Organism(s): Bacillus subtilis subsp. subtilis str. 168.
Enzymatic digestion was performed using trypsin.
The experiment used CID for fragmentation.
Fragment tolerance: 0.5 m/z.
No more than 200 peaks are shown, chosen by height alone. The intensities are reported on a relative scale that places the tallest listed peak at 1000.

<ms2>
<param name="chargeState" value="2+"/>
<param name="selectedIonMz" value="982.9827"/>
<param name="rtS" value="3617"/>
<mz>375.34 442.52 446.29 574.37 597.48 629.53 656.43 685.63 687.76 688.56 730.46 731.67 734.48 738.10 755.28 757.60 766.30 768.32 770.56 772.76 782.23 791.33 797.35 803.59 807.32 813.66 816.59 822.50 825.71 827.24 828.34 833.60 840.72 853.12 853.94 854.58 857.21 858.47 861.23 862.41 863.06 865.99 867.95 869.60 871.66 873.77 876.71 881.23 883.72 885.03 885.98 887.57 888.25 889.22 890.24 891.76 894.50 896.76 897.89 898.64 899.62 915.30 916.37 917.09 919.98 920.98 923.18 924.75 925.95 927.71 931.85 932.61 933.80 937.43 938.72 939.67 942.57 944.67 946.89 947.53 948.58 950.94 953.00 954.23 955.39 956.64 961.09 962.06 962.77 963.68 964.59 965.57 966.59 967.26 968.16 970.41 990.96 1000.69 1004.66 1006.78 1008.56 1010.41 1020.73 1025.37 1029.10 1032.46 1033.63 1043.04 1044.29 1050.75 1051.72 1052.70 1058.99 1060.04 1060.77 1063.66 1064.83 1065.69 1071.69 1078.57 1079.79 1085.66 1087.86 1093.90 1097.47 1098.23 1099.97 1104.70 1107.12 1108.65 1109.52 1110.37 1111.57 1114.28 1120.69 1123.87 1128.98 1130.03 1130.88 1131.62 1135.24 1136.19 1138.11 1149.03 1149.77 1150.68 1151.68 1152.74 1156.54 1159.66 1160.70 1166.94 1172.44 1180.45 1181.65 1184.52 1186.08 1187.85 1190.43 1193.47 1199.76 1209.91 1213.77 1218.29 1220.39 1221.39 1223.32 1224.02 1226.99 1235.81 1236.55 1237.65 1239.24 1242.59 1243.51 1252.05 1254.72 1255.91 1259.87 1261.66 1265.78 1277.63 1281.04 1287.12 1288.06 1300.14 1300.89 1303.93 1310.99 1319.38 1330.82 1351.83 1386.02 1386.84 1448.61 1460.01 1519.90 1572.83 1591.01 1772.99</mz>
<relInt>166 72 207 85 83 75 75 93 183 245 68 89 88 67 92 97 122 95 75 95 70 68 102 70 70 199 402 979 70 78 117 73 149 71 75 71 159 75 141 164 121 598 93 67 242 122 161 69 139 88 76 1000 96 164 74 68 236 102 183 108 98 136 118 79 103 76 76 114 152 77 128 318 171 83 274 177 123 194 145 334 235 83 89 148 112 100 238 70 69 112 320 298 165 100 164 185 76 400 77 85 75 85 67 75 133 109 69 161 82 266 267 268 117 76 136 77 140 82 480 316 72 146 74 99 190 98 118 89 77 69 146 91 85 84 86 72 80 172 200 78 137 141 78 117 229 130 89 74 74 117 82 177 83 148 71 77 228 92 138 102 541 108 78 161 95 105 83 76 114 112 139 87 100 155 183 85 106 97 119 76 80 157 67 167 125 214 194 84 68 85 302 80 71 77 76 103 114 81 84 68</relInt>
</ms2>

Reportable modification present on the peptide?
No reportable modification.

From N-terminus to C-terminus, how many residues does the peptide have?
The peptide has 18 residues.

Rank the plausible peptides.
1. SFSPSEMQAIAQELASLR (confidence 99%)

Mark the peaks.
y3 = 375.34 | y4 = 446.29 | y6 = 688.56 | y7 = 816.59 | y8 = 887.57 | y9 = 1000.69 | y10 = 1071.69 | y11 = 1199.76 | y12 = 1330.82 | y13 = 1460.01 | y13^2 = 730.46 | y15^2 = 822.50 | y16^2 = 865.99 | b8 = 894.50 | b10 = 1078.57 | b12 = 1277.63 | b14 = 1519.90 | y8-H2O = 869.60 | b9-H2O = 947.53 | b11-H2O = 1131.62 | b15-H2O = 1572.83 | b17-H2O = 1772.99 | b9-H2O iso1 = 948.58